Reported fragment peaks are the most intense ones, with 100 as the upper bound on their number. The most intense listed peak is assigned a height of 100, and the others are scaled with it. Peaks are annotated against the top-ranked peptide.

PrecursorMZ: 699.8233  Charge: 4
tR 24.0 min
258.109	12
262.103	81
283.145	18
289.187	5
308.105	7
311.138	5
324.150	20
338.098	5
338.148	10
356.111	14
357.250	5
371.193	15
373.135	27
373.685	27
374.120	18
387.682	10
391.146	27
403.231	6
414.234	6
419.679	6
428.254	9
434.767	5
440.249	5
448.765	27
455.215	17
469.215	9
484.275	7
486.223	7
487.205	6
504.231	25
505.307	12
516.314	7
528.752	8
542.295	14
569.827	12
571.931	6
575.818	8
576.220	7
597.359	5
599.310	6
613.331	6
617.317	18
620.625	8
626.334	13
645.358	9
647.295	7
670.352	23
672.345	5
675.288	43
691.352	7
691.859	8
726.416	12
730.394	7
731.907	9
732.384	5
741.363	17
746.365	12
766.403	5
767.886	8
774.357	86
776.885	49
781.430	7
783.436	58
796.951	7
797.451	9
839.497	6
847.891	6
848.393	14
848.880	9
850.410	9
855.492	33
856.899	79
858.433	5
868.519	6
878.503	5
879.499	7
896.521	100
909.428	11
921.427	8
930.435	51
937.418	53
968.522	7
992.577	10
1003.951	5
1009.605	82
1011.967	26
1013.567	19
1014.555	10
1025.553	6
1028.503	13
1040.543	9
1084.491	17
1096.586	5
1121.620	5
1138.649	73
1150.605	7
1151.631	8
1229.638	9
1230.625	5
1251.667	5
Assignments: y3 (289.187), b6^2 (338.148), b7^2 (387.682), y4 (403.231), y8^2 (428.254), b8^2 (469.215), y5 (516.314), y11^2 (575.818), b5 (576.220), y17^3 (620.625), y12^2 (626.334), y6 (645.358), a6 (647.295), b6 (675.288), y14^2 (741.363), a7 (746.365), y15-18^2 (767.886), b7 (774.357), y15^2 (776.885), y16-18^2 (847.891), y16-17^2 (848.393), y23^3 (850.410), y8 (855.492), y16^2 (856.899), a8 (909.428), y17-18^2 (921.427), y17^2 (930.435), b8 (937.418), y18^2 (1011.967), y10 (1013.567), b9 (1084.491), y12 (1251.667)
Likeliest peptide: SC[Carbamidomethyl]GRDVVYFC[Carbamidomethyl]ADDTHGTPIELNAAK
Confidence: 99%
Could also be: none in contention
PTMs: carbamidomethylation on C2 and carbamidomethylation on C10
Elemental formula: C118H182N34O41S2
Theoretical neutral mass: 2795.2643 Da
Error: -0.1 ppm
Matched intensity: 39%
Protein's organism: Myxococcus xanthus
Neutral mass: 2795.264 Da
Order not fixed by the main ion series: S1-C2, G3-D5, G16-T17, P18-I19, A23-K25

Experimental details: The biological material was derived from Myxococcus xanthus DK 1622. Conditions of this sample: strain: DK1622 background; material: cells. For digestion, trypsin was used. Measured on Orbitrap Exploris 480 (HCD).